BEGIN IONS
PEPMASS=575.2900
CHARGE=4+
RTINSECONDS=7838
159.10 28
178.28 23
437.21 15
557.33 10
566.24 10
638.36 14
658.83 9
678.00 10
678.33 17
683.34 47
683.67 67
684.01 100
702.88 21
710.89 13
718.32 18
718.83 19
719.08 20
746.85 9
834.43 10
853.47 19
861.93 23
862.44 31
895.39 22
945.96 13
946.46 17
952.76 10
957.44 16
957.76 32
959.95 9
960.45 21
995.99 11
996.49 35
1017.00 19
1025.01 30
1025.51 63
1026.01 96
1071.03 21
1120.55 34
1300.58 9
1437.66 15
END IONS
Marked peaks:
z1	159.10
z10++	638.36
z11++	702.88
c7	895.39
c17++	1071.03
c10	1300.58
First choice: TM[+15.9949]ETNREELYDLLETLRR
P(correct): 0.60
Close rivals: -

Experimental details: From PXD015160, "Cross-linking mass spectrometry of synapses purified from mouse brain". The biological material was derived from Mus musculus. Sample conditions: material: hippocampal synaptosomes; treatment: DSSO cross-linking. Digestion protease: trypsin. Fragmentation was carried out by ETD, with LTQ Orbitrap as the instrument.